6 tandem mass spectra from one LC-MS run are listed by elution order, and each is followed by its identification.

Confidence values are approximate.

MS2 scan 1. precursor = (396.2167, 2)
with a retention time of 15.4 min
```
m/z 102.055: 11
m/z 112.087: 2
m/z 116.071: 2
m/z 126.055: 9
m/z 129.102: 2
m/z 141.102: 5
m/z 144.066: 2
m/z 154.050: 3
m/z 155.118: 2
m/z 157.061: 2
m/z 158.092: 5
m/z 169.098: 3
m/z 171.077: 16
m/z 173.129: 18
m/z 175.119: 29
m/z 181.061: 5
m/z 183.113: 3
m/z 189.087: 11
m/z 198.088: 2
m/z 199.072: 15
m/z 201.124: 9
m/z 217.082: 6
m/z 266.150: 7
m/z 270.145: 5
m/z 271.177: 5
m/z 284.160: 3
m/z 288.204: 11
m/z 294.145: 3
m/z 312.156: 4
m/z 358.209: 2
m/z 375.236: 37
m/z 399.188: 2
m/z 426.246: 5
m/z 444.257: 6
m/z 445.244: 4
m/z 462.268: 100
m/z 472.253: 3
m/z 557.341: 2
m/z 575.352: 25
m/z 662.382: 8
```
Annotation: [(102.06, "a1"), (112.09, "imm(R-17)"), (158.09, "y1-17"), (173.13, "int SL-28"), (175.12, "y1"), (183.11, "int SL-18"), (189.09, "a2"), (199.07, "b2-18"), (201.12, "int SL"), (217.08, "b2"), (271.18, "y2-17"), (288.20, "y2"), (312.16, "b3-18"), (358.21, "y3-17"), (375.24, "y3"), (399.19, "b4-18"), (444.26, "y4-18"), (445.24, "y4-17"), (462.27, "y4"), (557.34, "y5-18"), (575.35, "y5"), (662.38, "y6")]
Likeliest peptide: ESLSSLR
Assignment confidence: confident
Alternatives: n/a
Mods: none
Intensity explained: 80%
Cleavage: one end was not made by the enzyme

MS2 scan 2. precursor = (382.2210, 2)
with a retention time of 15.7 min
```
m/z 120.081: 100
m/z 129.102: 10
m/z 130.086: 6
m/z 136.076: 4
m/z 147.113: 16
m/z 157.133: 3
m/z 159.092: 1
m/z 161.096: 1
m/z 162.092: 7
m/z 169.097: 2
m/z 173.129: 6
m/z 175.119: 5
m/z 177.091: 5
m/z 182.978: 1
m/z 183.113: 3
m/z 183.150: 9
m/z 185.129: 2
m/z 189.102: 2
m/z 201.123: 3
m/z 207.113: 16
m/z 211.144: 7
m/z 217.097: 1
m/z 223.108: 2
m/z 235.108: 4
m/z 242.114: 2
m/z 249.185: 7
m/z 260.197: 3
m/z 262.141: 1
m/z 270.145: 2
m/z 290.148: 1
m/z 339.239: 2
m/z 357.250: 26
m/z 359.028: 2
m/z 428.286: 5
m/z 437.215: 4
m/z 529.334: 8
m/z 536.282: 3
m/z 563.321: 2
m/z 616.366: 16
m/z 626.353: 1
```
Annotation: [(120.08, "imm(F)"), (129.10, "y1-18"), (130.09, "y1-17"), (147.11, "y1"), (169.10, "int AP"), (183.15, "int PI-28"), (207.11, "a2"), (211.14, "int PI"), (217.10, "b2-18"), (235.11, "b2"), (260.20, "y2"), (270.15, "int TAP"), (339.24, "y3-18"), (357.25, "y3"), (428.29, "y4"), (529.33, "y5"), (616.37, "y6")]
Likeliest peptide: FSTAPIK
Assignment confidence: confident
Alternatives: n/a
Mods: none
Intensity explained: 77%

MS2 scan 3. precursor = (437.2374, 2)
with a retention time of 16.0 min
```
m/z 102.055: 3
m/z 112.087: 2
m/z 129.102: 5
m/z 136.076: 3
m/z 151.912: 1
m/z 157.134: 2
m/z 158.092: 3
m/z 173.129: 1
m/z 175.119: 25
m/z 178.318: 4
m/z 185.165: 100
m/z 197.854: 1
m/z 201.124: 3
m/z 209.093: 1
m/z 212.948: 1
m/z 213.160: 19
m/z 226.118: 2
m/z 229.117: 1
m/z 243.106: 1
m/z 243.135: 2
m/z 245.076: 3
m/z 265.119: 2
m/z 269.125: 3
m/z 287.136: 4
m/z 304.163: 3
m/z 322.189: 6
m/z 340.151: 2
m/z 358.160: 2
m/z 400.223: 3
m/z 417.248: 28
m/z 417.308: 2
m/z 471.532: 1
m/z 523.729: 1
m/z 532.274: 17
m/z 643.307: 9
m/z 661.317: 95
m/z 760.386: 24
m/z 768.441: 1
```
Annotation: [(102.06, "imm(E)"), (112.09, "imm(R-17)"), (158.09, "y1-17"), (175.12, "y1"), (185.17, "a2"), (213.16, "b2"), (243.14, "int LE"), (245.08, "int ED"), (287.14, "y2-17"), (304.16, "y2"), (340.15, "int EDL-18"), (358.16, "int EDL"), (400.22, "y3-17"), (417.25, "y3"), (532.27, "y4"), (643.31, "y5-18"), (661.32, "y5"), (760.39, "y6")]
Likeliest peptide: LVEDLER
Assignment confidence: fairly confident
Alternatives: IVEDEIR (doubtful)
Mods: none
Intensity explained: 88%

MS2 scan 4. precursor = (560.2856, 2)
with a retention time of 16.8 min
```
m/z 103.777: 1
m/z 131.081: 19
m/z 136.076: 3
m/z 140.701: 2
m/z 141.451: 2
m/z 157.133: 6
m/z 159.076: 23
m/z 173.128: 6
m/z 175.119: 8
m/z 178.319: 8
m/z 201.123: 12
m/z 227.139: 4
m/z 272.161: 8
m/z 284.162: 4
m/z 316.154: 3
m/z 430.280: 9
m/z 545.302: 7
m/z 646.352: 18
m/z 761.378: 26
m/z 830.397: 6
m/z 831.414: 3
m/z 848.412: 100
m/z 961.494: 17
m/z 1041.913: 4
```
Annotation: [(131.08, "a2"), (159.08, "b2"), (173.13, "int IS-28"), (175.12, "y1"), (201.12, "int IS"), (272.16, "b3"), (430.28, "y4"), (545.30, "y5"), (646.35, "y6"), (761.38, "y7"), (830.40, "y8-18"), (848.41, "y8"), (961.49, "y9")]
Likeliest peptide: SAISDTDALAR
Assignment confidence: confident
Alternatives: n/a
Mods: none
Intensity explained: 86%

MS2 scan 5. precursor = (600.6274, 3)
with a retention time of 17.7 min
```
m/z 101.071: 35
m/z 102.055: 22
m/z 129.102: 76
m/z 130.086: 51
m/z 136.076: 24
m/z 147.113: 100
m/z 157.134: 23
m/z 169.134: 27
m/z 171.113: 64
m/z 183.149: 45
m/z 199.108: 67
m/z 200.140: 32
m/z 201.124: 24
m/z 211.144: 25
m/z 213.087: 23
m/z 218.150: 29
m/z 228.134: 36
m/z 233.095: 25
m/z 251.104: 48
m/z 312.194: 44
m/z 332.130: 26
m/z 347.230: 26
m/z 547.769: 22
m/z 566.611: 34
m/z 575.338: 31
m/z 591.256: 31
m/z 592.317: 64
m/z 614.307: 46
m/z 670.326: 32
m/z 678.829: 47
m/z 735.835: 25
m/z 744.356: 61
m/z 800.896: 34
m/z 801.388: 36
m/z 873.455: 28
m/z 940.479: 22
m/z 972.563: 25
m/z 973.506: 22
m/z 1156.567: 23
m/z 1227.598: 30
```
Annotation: [(102.06, "imm(E)"), (129.10, "y1-18"), (130.09, "y1-17"), (147.11, "y1"), (171.11, "a2"), (183.15, "int PL-28"), (199.11, "b2"), (201.12, "int TV"), (211.14, "int PL"), (312.19, "b3"), (332.13, "int MEA"), (347.23, "y3"), (566.61, "y15^3"), (575.34, "y5"), (614.31, "y11^2"), (670.33, "y12-17^2"), (678.83, "y12^2"), (735.84, "y13-17^2"), (744.36, "y13^2"), (800.90, "y14^2"), (940.48, "y8"), (1156.57, "y10"), (1227.60, "y11")]
Likeliest peptide: TPLMEASENNHLDTVK picked at isotope +1
Assignment confidence: confident
Alternatives: n/a
Mods: none
Intensity explained: 64%

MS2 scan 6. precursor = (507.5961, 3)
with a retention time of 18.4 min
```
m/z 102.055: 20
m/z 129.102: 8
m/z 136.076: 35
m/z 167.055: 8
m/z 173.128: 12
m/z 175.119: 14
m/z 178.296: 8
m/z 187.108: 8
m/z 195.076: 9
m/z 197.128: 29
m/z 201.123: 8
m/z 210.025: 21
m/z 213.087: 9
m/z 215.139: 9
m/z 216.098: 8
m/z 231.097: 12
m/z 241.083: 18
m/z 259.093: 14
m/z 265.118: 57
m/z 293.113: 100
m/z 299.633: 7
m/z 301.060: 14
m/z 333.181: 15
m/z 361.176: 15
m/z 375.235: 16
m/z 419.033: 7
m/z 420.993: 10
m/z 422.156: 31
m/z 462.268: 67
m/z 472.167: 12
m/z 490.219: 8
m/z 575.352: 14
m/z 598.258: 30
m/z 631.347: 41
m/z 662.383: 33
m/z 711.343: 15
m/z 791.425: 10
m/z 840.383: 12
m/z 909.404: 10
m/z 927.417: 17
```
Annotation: [(102.06, "a1"), (173.13, "int SL-28"), (175.12, "y1"), (201.12, "int SL"), (231.10, "a2"), (241.08, "b2-18"), (259.09, "b2"), (299.63, "b5-18^2"), (375.24, "y3"), (462.27, "y4"), (575.35, "y5"), (598.26, "b5-18"), (631.35, "y11^2"), (662.38, "y6"), (711.34, "b6-18"), (791.43, "y7"), (840.38, "b7-18"), (927.42, "b8-18")]
Likeliest peptide: EESNRLESLSSLR picked at isotope +1
Assignment confidence: confident
Alternatives: n/a
Mods: none
Intensity explained: 46%

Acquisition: Taxon: Xenopus laevis. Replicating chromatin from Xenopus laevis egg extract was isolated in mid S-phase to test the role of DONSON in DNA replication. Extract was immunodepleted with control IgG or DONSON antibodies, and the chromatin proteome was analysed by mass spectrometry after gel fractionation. Recorded for this sample: material: egg extract replicating chromatin; fraction: band 04. The proteins underwent trypsin digestion. Instrument used: Orbitrap Fusion Lumos.